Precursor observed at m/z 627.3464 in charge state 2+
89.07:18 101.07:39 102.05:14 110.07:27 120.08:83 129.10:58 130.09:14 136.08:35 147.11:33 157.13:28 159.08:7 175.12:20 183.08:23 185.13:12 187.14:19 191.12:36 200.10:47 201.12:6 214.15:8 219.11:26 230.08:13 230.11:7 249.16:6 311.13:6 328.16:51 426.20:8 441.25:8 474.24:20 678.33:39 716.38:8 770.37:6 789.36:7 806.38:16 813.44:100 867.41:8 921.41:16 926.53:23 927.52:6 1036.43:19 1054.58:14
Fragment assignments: 813.44 is y7 | 129.10 is y1-H2O | 328.16 is b3 | 200.10 is b2 | 101.07 is imm Q | 147.11 is y1 | 926.53 is y8 | 183.08 is b2-NH3 | 102.05 is imm E | 130.09 is y1-NH3 | 1054.58 is y9 | 441.25 is b4 | 426.20 is int. PQEA | 716.38 is y6 | 311.13 is b3-NH3
Candidates:
* AQQLPQEALQK: 99%
Formula: C54H92N16O18
Calculated monoisotopic mass: 1252.6776 Da
Error: +0.6 ppm
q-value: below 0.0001
Protein: Signal transducer and activator of transcription (100121885, A0A7M7QWY5)
Position in protein: 7-17
Protein's organism: Nasonia vitripennis
Measured neutral mass: 1252.678 Da

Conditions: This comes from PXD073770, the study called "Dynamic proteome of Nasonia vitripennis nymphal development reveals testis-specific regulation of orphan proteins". Sample origin: Nasonia vitripennis. Proteins were subjected to digestion with trypsin. Spectrometer: Q Exactive HF.